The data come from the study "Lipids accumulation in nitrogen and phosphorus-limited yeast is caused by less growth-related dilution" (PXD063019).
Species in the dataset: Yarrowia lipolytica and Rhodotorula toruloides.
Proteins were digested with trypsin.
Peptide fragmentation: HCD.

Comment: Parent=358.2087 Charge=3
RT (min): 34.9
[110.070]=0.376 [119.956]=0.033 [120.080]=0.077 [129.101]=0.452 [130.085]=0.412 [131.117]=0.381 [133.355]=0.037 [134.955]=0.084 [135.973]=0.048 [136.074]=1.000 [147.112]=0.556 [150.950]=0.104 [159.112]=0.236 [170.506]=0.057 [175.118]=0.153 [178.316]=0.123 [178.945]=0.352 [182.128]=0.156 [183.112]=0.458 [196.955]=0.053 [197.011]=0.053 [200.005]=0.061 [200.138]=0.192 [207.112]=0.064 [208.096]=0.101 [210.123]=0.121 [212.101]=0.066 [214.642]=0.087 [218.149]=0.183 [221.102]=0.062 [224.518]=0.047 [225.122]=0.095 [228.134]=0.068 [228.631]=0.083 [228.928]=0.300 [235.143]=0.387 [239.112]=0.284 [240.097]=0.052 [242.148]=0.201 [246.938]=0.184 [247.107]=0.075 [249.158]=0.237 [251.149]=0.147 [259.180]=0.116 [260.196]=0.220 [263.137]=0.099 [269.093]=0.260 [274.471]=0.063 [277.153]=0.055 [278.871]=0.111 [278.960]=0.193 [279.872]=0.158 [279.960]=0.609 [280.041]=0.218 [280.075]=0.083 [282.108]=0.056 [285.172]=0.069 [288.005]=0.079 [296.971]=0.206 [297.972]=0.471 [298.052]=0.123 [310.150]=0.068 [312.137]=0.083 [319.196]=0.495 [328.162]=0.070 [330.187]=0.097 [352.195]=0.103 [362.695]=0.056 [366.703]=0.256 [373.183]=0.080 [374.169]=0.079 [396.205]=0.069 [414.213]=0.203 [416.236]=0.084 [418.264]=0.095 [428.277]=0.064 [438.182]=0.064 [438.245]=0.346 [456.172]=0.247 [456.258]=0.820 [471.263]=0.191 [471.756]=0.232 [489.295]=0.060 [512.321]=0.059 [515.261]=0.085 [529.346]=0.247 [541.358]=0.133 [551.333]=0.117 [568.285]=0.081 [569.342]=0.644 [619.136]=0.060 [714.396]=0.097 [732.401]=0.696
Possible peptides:
- LQVYIHTAK | 99%
PTMs: none
Formula: C50H81N13O13
Calculated mass: 1071.6077 Da
Explained intensity: 46%
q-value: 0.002
Residues whose order the peaks leave open: L1-Q2
Fragment assignments: y1 (147.11), y2 (218.15), y3 (319.20), y4 (456.26), y4^2 (228.63), y5 (569.34), y5^2 (285.17), y6 (732.40), y6^2 (366.70), y7^2 (416.24), b2 (242.15), y1-H2O (129.10), y1-NH3 (130.09), y2-H2O (200.14), y4-H2O (438.25), y5-H2O (551.33), y6-H2O (714.40), y8-H2O^2 (471.26), y8-NH3^2 (471.76), b2-NH3 (225.12), internal-HTA (310.15), internal-IHT (352.20), internal-YIH (414.21), internal-YIHT (515.26), immonium H (110.07), immonium Y (136.07)